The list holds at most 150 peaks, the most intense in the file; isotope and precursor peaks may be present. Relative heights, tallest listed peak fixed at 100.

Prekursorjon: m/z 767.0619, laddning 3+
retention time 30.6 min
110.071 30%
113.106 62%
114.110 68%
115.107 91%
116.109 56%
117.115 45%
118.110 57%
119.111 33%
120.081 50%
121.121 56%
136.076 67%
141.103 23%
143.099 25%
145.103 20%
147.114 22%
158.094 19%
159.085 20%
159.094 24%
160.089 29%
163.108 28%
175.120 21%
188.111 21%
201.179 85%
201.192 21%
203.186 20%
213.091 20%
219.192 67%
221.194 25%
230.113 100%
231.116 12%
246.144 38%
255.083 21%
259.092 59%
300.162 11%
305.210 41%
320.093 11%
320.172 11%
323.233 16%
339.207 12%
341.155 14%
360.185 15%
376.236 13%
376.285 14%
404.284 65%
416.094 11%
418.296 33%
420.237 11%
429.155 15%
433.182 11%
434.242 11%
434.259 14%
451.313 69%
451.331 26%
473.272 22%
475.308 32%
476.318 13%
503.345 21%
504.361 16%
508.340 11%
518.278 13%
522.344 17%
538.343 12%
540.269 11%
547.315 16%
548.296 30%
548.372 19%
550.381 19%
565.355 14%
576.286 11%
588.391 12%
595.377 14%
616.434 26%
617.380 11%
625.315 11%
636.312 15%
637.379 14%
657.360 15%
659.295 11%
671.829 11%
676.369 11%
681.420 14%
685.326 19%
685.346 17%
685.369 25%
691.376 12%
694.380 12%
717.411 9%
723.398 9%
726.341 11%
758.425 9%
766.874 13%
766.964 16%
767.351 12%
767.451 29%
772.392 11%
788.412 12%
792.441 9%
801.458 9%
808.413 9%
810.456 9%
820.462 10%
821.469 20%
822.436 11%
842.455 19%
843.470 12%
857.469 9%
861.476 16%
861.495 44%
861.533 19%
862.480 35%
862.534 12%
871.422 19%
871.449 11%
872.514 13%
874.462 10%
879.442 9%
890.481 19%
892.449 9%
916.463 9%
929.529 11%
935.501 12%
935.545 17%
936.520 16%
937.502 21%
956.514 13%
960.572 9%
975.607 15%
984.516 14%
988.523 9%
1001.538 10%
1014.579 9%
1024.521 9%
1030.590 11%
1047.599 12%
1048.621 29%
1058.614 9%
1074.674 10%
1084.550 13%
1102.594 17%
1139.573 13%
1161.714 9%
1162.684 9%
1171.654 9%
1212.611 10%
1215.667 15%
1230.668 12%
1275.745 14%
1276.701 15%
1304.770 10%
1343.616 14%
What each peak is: y1 at 451.313 | y2 at 550.381 | y3 at 681.420 | b1 at 434.259 | b2 at 548.296 | b3 at 685.346 | b4 at 871.422 | b5 at 984.516 | b8++ at 636.312 | b9++ at 671.829 | a3 at 657.360 | a5 at 956.514 | immonium H at 110.071 | immonium Y at 136.076 | immonium W at 159.094 | cleaved tag at 305.210 | reporter at 113.106 | reporter at 114.110 | reporter at 115.107 | reporter at 116.109 | reporter at 117.115 | reporter at 118.110 | reporter at 119.111 | reporter at 121.121
Call: (+304.21)-ENHWLDDGAYLMVK(+304.21) [90%]
Molecular formula: C90[13C]14H159N25[15N]2O29S; Calculated monoisotopic mass: 2298.1928 Da; Share of listed intensity explained: 28%; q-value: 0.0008

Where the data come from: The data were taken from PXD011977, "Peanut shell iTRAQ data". The sample material stems from Arachis hypogaea. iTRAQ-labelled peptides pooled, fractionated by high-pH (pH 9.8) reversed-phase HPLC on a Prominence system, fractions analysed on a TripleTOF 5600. Recorded for this sample: run type: fraction series; material: shell; extract: high-pH reversed-phase peptide fraction; itraq channels: mixed treatment conditions. The digest was prepared with trypsin. Data acquired on TripleTOF 5600.